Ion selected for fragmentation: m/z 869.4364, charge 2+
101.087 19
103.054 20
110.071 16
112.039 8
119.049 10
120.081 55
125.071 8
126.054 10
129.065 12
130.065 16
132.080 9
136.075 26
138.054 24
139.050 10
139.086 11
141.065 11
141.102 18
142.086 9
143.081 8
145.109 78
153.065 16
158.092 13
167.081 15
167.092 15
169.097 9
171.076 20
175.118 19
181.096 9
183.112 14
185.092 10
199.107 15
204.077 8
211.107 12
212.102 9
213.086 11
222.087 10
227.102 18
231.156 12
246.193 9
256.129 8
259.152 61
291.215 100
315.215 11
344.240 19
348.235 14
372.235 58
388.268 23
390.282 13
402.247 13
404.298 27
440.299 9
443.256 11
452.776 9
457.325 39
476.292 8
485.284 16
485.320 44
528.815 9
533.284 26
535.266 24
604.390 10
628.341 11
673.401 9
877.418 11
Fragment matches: 120.081 -> immonium F, 145.109 -> cleaved tag, 158.092 -> y1-NH3, 175.118 -> y1, 231.156 -> a1, 259.152 -> b1, 344.240 -> a2, 372.235 -> b2, 457.325 -> a3, 485.320 -> b3, 533.284 -> y4, 877.418 -> y7
Proposed sequence: (+144.10)-NLLFNDNTEC(+71.04)LAR
Confidence in the match: 60%
Not ruled out: anything else [40%]
Neutral mass: 1736.858 Da

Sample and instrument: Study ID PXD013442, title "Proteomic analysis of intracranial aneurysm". The biological source of the sample is Homo sapiens. Experimental condition: material: brain vessel tissue; groups in itraq mix: control and three intracranial aneurysm subgroups (pooled). Peptides were produced with trypsin as the protease. Fragmentation was carried out by HCD, with LTQ Orbitrap as the instrument.